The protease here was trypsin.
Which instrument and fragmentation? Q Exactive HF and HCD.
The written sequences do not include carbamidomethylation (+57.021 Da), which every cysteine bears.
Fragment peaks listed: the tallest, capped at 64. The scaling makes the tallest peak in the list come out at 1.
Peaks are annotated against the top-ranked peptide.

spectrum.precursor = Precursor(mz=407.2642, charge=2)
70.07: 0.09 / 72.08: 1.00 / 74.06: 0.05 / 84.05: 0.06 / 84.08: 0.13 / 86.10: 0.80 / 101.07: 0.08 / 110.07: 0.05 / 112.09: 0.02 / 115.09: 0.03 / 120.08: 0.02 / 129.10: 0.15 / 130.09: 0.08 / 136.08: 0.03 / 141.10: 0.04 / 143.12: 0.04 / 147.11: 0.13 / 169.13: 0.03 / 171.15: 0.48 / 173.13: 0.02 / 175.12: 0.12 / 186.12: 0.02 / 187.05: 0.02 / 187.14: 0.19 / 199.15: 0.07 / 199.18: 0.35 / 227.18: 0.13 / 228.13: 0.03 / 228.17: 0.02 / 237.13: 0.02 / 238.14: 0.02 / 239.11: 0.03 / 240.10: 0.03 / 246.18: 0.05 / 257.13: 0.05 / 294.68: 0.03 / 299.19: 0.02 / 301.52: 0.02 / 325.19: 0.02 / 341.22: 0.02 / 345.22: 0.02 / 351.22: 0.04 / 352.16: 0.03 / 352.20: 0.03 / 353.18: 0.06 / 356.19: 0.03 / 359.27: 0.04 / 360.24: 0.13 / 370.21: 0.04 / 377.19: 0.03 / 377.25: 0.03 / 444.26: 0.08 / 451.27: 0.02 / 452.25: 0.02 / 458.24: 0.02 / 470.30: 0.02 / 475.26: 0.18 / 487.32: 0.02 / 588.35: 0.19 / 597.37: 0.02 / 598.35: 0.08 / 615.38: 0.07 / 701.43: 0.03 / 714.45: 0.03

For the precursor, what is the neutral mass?
Subtract 1.00728 from the m/z and multiply the result by 2: 812.514 Da.

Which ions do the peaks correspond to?
147.11: y1 +K
246.18: y2 +V
359.27: y3 +I
487.32: y4 +Q
615.38: y5 +Q
714.45: y6 +V
199.15: b2 +VV
129.10: y1-H2O
130.09: y1-NH3
470.30: y4-NH3
598.35: y5-NH3
171.15: a2
228.13: internal-VQ
257.13: internal-QQ
341.22: internal-QIV
356.19: internal-VQQ
370.21: internal-QQI
72.08: Imm-V
84.05: Imm-Q-NH3
84.08: Imm-K-NH3
86.10: Imm-L/I
101.07: Imm-Q

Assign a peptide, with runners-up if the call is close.
VVQQIVK
Estimated confidence: confident, 99%
Lower-ranked matches: none close